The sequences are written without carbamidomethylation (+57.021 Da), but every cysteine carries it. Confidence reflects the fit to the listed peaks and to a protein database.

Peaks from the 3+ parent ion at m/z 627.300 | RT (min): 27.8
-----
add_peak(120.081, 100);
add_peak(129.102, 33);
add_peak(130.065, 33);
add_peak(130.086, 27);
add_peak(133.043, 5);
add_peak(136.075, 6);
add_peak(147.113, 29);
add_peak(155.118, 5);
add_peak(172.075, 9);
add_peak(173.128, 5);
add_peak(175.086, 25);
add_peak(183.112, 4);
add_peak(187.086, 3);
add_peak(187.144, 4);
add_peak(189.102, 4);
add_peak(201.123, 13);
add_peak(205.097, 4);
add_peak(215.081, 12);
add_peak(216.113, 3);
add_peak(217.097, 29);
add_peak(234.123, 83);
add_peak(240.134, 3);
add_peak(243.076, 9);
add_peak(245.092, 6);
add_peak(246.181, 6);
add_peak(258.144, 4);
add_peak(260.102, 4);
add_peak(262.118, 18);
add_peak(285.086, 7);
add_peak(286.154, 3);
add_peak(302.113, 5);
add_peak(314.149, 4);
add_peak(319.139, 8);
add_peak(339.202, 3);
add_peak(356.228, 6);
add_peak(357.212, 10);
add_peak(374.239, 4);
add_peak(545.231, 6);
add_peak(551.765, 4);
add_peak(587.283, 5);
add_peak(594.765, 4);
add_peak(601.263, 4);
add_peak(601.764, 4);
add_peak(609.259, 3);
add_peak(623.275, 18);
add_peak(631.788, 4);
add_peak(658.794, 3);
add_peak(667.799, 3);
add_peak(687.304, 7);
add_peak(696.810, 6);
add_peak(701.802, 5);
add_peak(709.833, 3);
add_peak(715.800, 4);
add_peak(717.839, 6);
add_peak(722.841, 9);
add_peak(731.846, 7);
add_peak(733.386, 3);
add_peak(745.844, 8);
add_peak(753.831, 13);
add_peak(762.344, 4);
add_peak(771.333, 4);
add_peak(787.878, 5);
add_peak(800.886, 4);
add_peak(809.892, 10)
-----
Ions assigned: 147.11 (y(1)), 246.18 (y(2)), 374.24 (y(3)), 771.33 (y(6)), 631.79 (y(10)++), 731.85 (y(12)++), 809.89 (y(14)++), 262.12 (b(2)), 319.14 (b(3)), 129.10 (y(1)-H2O), 130.09 (y(1)-NH3), 356.23 (y(3)-H2O), 357.21 (y(3)-NH3), 623.28 (y(10)-NH3++), 722.84 (y(12)-H2O++), 800.89 (y(14)-H2O++), 245.09 (b(2)-NH3), 302.11 (b(3)-NH3), 234.12 (a(2)), 173.13 (int. VT-CO), 183.11 (int. VT-H2O), 201.12 (int. VT), 205.10 (int. FG), 240.13 (int. GVT-H2O), 258.14 (int. GVT), 120.08 (immonium F), 136.08 (immonium Y)
Best match: NFGVTVVTYQPFDQVK and a calcium ion in place of two protons (+37.947 Da), position not fixed by the fragments
Confidence: highly likely, 90%

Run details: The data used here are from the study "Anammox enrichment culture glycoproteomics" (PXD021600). The study's record names Candidatus Kuenenia stuttgartensis and Candidatus Brocadia sapporoensis. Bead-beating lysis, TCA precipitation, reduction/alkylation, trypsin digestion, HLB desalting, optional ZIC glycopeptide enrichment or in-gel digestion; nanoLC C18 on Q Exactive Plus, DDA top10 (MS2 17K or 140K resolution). Conditions of this sample: material: enrichment culture biomass. The protease used was trypsin. Precursor fragmentation: HCD.